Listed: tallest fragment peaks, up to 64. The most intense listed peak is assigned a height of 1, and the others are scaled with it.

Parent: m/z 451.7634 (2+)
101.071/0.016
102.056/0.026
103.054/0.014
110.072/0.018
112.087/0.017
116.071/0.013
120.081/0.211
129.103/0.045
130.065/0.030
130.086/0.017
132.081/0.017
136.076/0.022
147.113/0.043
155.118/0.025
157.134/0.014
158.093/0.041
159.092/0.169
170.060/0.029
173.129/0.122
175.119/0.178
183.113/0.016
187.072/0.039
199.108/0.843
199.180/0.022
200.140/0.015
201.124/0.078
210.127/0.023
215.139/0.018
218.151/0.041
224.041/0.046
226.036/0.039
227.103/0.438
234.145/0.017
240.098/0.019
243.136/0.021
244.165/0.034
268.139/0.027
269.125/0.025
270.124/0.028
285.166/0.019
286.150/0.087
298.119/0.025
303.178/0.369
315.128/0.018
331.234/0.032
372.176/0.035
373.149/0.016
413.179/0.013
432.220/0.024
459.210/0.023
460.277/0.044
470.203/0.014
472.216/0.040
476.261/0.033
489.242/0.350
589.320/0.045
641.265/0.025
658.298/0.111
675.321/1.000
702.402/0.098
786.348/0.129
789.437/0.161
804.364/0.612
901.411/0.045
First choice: LSLEELAK (high)
Mods: none
Elemental formula: C40H71N9O14
Explained intensity: 13%
Bond coverage: 7 of 7
Protein: Cephalosporin-C deacetylase (cah, P94388)
Protein's organism: Bacillus subtilis
Measured neutral mass: 901.512 Da
Annotated peaks:
y1 147.113
y2 218.151
y3 331.234
y4 460.277
y5 589.320
y6 702.402
y7 789.437
b2 201.124
y1-18 129.103
y1-17 130.086
y2-18 200.140
b2-18 183.113
a2 173.129
Imm-E 102.056

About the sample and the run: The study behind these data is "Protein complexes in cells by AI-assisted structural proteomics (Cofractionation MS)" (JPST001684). The sample was obtained from Bacillus subtilis subsp. subtilis str. 168. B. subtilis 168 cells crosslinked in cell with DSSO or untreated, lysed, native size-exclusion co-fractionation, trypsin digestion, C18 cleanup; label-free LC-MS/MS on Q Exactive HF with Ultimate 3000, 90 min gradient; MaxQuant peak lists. Sample conditions: strain: 168. Proteolysis was carried out with trypsin.